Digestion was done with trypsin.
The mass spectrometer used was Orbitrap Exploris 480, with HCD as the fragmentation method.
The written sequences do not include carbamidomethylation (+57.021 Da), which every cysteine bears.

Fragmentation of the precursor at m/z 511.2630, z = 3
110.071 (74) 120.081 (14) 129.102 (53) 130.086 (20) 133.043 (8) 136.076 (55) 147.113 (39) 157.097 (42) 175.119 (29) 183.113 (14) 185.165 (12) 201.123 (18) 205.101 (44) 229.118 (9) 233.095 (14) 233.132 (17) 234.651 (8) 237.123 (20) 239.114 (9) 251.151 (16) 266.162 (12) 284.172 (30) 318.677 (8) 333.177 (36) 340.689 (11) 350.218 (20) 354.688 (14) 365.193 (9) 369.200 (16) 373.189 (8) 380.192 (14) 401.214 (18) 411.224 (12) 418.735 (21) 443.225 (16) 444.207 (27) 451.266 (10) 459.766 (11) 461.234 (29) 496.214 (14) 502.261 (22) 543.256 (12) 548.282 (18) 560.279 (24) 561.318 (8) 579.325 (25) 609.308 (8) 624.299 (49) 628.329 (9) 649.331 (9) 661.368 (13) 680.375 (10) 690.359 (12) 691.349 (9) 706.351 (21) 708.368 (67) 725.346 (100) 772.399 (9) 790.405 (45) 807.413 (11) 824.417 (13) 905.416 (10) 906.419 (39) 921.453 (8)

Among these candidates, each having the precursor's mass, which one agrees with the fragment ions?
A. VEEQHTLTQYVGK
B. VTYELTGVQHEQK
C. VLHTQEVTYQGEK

The answer is C. Matching b and y ions: 2 for A, 2 for B and 11 for C.

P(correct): 99%
Interpreted peaks: 147.113 -> y1, 333.177 -> y3, 461.234 -> y4, 624.299 -> y5, 725.346 -> y6, 824.417 -> y7, 350.218 -> b3, 451.266 -> b4, 579.325 -> b5, 708.368 -> b6, 354.688 -> b6++, 129.102 -> y1-H2O, 130.086 -> y1-NH3, 443.225 -> y4-H2O, 444.207 -> y4-NH3, 561.318 -> b5-H2O, 690.359 -> b6-H2O, 790.405 -> b7-NH3, 185.165 -> a2, 680.375 -> a6, 183.113 -> internal-VT-H2O, 201.123 -> internal-VT, 229.118 -> internal-EV, 239.114 -> internal-HT, 251.151 -> internal-LH, 496.214 -> internal-HTQE, 110.071 -> Imm-H, 136.076 -> Imm-Y
Another precursor seems to contribute: ESTGFTPER/2 at m/z 512.24, with 175.119 -> y1, 401.214 -> y3, 502.261 -> y4, 649.331 -> y5, 706.351 -> y6